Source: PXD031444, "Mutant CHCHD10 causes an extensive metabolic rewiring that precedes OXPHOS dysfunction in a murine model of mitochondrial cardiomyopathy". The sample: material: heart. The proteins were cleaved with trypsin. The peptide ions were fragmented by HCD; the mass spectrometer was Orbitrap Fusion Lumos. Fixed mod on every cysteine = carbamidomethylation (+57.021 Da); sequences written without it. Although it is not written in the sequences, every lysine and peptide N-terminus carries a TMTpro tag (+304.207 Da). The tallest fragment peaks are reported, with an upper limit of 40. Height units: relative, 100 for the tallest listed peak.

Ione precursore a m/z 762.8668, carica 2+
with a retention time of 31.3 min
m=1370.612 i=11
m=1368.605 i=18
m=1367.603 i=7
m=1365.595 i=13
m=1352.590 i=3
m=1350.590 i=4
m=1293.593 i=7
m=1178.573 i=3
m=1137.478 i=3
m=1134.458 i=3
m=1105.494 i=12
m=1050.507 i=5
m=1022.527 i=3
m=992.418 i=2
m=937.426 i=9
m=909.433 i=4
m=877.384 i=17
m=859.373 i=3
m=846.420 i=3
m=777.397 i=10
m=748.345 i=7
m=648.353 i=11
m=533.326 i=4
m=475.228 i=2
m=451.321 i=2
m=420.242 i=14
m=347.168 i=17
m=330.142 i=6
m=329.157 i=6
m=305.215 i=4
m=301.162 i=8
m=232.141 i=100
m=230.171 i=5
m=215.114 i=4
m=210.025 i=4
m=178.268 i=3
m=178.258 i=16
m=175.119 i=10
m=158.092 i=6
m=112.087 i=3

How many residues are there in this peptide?
Residues: 10.

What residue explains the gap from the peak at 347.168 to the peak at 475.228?
Spacing 128.060 -> glutamine (Q), residue mass 128.059.

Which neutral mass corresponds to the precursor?
1523.719 Da, where the mass equals 2 times (m/z − 1.00728).

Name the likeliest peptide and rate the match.
DIDECLQN[Deamidated]GR
Probability correct: 0.99

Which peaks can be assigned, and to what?
mz,ion
175.119,y1 +R
232.141,y2 +G
347.168,y3 +N[Deamidated]
475.228,y4 +Q
748.345,y6 +CL
877.384,y7 +E
992.418,y8 +D
1105.494,y9 +I
420.242,b1 +D
533.326,b2 +I
648.353,b3 +D
777.397,b4 +E
937.426,b5 +C
1050.507,b6 +L
1178.573,b7 +Q
1293.593,b8 +N[Deamidated]
158.092,y1-NH3
215.114,y2-NH3
329.157,y3-H2O
330.142,y3-NH3
859.373,y7-H2O
909.433,a5
112.087,imm(R-NH3)
305.215,intact tag

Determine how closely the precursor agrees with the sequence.
theoretical_mz=762.8678; error=-1.3 ppm.

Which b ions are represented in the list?
b1, b2, b3, b4, b5, b6, b7 and b8.

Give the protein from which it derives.
Fibrillin-1 (Fbn1, Q61554), residues 532 to 541.